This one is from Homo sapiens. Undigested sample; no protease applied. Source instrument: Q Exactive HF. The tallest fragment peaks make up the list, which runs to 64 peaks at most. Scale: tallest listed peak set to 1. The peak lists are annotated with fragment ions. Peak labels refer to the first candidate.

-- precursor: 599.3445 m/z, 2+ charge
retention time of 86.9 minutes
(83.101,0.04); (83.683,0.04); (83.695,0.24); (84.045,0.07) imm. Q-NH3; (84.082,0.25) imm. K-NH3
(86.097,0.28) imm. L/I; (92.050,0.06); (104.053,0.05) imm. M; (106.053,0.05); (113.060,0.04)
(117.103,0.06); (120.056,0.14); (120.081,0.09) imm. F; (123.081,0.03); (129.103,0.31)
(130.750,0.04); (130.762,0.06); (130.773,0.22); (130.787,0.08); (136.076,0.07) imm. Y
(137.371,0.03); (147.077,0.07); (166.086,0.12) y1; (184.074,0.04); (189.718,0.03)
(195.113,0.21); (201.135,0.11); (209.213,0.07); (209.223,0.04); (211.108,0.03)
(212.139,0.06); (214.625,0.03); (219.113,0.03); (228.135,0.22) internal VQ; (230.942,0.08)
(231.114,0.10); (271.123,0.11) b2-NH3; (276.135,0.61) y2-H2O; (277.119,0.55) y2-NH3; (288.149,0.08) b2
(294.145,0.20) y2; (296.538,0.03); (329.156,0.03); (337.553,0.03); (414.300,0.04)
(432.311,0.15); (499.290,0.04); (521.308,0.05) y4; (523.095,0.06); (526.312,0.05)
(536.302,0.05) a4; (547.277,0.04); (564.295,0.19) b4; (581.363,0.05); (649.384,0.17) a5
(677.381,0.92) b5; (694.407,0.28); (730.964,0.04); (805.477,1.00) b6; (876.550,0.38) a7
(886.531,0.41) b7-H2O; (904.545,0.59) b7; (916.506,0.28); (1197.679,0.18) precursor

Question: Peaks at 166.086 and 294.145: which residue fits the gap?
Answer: The observed gap, 128.059, agrees with the residue mass of glutamine (Q), 128.059.

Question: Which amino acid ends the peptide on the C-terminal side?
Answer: F = phenylalanine.

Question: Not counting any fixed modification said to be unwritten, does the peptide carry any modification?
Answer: No modifications to list.

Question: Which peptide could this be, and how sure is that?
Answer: MRYLLKVQF (confident, 99%)